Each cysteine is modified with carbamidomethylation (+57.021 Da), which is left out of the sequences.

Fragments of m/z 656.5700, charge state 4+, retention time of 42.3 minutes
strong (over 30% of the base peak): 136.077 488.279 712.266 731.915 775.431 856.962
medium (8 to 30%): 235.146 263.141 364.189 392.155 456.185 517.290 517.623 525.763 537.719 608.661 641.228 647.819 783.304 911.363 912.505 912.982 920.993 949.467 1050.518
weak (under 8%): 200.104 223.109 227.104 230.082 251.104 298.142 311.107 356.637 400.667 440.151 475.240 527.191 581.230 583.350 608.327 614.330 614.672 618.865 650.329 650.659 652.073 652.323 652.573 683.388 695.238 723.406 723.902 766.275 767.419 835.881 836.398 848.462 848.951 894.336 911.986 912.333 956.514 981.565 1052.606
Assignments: y8 at 981.565; y9 +A at 1052.606; y10++ +L at 583.350; y11++ +A at 618.865; y12++ +E at 683.388; y13++ +P at 731.915; y13+++ at 488.279; y14++ +S at 775.431; y14+++ at 517.290; y15++ +Y at 856.962; y16++ +Q at 920.993; y16+++ at 614.330; y17++ +A at 956.514; b2 +YM[Oxidation] at 311.107; b3 +E at 440.151; b5 +SN at 641.228; b6 +A at 712.266; b7 +A at 783.304; b8 +Q at 911.363; y13-NH3++ at 723.406; y16-H2O++ at 911.986; b6-NH3 at 695.238; b7-NH3 at 766.275; b8-NH3 at 894.336; parent-H2O++++ at 652.073; parent-NH3++++ at 652.323; int AQ at 200.104; int YS-CO at 223.109; int PE at 227.104; int YS at 251.104; int PEA at 298.142; immonium Y at 136.077; y14+++ isotope at 517.623; parent-NH3++++ isotope at 652.573; y13-NH3++ isotope at 723.902
Peptide: YM[Oxidation]ESNAAQYSPEALASIQNHVRK (prob. 90%)
Mods: oxidation on M2
Calculated mass: 2622.2496 Da
Precursor mass error: +0.5 ppm
Bond coverage: 13 of 22
Observed mass: 2622.251 Da
Residues whose order the peaks leave open: Y1-M2, S4-N5, S16-K23

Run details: The sample was prepared from Homo sapiens. Cleavage enzyme: trypsin. Fragmented using HCD.